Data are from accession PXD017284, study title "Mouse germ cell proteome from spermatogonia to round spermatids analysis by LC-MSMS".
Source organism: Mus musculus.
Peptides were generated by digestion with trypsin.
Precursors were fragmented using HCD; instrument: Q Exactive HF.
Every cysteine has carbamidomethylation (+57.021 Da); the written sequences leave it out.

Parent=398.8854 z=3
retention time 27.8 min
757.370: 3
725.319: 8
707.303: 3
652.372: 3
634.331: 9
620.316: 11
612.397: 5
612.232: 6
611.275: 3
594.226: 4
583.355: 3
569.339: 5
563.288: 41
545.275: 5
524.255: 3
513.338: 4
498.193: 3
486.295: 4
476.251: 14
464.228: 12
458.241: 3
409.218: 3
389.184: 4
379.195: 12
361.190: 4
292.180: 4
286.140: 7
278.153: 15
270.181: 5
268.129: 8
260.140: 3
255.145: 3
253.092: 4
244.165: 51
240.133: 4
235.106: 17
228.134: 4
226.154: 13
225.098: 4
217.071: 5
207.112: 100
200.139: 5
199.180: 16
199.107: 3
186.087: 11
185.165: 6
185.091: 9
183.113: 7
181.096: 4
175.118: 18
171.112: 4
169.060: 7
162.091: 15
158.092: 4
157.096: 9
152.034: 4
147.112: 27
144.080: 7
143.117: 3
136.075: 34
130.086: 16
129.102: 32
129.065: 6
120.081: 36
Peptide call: LLNSDHSALPK [probable, 90%]
Formula: C52H87N15O17
Theoretical neutral mass: 1193.6404 Da
Matched intensity: 25%
Bonds covered: 4 of 10
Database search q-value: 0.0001
From protein: Neurobeachin like 1 (Nbeal1, E9PYP2)
Organism: Mus musculus
Measured neutral mass: 1193.634 Da
Labelled peaks: y1-18 = 129.102; y1-17 = 130.086; y1 = 147.112; a2 = 199.180; y2-18 = 226.154; y2 = 244.165; y10^3 = 361.190; b9^2 = 476.251; y6 = 652.372